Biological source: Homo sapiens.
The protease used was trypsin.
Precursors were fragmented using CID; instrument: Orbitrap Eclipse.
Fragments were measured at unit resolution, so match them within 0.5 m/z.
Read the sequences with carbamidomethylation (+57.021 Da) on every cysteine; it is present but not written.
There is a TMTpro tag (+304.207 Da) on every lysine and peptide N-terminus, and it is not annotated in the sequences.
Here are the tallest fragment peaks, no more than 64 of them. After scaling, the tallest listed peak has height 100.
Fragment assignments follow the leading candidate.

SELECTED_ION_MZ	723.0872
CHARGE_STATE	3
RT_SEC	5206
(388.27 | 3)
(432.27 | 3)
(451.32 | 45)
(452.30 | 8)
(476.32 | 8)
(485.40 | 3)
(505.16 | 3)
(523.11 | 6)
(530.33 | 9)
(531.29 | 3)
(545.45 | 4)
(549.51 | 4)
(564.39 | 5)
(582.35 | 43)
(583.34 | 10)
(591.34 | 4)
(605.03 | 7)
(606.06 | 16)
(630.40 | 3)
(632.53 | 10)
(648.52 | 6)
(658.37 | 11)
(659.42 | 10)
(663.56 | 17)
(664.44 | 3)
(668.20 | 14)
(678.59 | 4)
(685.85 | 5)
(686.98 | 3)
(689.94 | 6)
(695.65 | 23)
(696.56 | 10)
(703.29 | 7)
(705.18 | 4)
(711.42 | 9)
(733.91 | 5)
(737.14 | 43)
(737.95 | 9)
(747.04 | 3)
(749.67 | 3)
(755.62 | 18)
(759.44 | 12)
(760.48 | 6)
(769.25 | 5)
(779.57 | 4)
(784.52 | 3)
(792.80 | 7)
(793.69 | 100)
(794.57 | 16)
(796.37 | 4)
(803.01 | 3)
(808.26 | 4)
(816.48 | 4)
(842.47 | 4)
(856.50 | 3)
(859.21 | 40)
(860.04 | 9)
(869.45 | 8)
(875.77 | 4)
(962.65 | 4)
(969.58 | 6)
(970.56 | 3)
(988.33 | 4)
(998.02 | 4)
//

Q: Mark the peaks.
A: 451.32 = y1, 582.35 = y2, 842.47 = y4, 530.33 = b2, 856.50 = b5, 969.58 = b6, 606.06 = b8++, 663.56 = b9++, 737.14 = b10++, 793.69 = b11++, 859.21 = b12++, 564.39 = y2-H2O, 452.30 = y1 iso1, 531.29 = b2 iso1, 583.34 = y2 iso1, 970.56 = b6 iso1

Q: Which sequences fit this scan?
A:
1) PQPQTLQLDFLMK: very high, 99%

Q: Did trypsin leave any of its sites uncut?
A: Missed sites: 0.

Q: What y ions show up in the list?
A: y1, y2 and y4.

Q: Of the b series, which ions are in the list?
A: b2, b5, b6, b8, b9, b10, b11 and b12.

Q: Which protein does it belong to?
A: Dynactin subunit 6 (DCTN6, O00399), residues 157 to 169.